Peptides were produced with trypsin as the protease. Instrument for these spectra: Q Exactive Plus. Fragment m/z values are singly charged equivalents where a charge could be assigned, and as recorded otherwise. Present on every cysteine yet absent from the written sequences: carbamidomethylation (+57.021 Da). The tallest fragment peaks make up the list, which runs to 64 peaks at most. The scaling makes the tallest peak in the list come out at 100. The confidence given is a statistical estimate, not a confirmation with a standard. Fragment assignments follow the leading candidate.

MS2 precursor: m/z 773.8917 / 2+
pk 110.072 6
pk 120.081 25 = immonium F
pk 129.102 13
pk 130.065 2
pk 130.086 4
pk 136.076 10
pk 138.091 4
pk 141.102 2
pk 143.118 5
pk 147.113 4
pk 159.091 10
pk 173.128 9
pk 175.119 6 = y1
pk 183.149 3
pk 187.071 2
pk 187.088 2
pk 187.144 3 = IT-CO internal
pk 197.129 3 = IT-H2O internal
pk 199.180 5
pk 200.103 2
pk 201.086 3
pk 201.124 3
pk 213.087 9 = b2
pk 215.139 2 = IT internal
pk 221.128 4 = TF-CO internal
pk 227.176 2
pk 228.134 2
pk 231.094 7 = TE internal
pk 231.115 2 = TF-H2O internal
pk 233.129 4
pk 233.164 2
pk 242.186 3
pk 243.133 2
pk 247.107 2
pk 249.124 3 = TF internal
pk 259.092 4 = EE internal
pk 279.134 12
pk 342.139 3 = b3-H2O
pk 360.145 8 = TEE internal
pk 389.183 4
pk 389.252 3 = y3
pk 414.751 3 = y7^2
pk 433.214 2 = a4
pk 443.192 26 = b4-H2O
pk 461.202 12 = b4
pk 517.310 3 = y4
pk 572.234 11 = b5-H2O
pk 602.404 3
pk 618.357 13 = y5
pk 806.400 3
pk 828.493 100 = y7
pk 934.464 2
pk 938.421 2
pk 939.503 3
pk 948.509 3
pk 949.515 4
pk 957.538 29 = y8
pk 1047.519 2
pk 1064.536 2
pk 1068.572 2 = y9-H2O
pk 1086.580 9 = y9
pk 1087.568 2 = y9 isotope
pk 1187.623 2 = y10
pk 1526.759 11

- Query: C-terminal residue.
  Arginine [R].

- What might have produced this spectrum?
  (-17.03)-QTFTEEPITQTIR
Estimated probability: 99%
Not ruled out: -

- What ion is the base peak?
  The annotation at m/z 828.493 is y7, which stands for the last 7 residues (PITQTIR), charge 1+.

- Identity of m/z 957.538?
  At m/z 957.538 the ion is y8, which denotes the last 8 residues (EPITQTIR), charge 1+.

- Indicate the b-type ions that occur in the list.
  b2 and b4.

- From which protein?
  Predicted Zn-dependent peptidase (SAMN05444388_101390, A0A1M6R2U3), residues 236 to 248.